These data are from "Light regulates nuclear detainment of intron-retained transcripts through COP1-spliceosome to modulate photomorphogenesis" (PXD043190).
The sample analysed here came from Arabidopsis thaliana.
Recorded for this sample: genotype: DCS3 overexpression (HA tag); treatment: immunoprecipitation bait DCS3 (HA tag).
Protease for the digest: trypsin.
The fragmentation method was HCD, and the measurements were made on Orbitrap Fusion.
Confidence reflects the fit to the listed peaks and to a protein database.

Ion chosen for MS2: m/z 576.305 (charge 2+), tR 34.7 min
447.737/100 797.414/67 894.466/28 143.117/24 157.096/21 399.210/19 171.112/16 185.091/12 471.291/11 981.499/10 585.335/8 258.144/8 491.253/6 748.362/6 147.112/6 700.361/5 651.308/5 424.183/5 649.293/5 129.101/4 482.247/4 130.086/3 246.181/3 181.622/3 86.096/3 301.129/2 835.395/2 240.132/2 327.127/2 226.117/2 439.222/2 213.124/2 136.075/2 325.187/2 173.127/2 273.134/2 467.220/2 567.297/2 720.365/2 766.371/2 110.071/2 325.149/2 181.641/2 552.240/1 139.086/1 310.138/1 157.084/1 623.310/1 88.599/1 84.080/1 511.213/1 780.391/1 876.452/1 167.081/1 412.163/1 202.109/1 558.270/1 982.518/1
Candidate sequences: {"GISPPDNPQVK": 0.99}
PTMs: none
Matched intensity: 90%
Bond coverage: 8 of 10
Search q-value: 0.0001
Neutral mass: 1150.595 Da
Peak labels:
| m/z | ion |
|---|---|
| 447.737 | y8++ |
| 797.414 | y7 |
| 894.466 | y8 |
| 143.117 | a2 |
| 157.096 | internal SP-CO |
| 399.210 | y7++ |
| 171.112 | b2 |
| 185.091 | internal SP |
| 471.291 | y4 |
| 981.499 | y9 |
| 585.335 | y5 |
| 258.144 | b3 |
| 491.253 | y9++ |
| 147.112 | y1 |
| 700.361 | y6 |
| 651.308 | internal PDNPQV |
| 424.183 | internal PPDN |
| 649.293 | internal PPDNPQ |
| 129.101 | y1-H2O |
| 482.247 | y9-H2O++ |
| 130.086 | y1-NH3 |
| 246.181 | y2 |
| 86.096 | immonium L/I |
| 240.132 | b3-H2O |
| 327.127 | internal PDN |
| 226.117 | internal PQ |
| 439.222 | y8-NH3++ |
| 325.187 | internal PQV |
| 567.297 | prec-H2O++ |
| 552.240 | internal PDNPQ |
| 310.138 | internal PPD |
| 84.080 | immonium K-NH3 |
| 780.391 | y7-NH3 |
| 876.452 | y8-H2O |
| 167.081 | internal SP-H2O |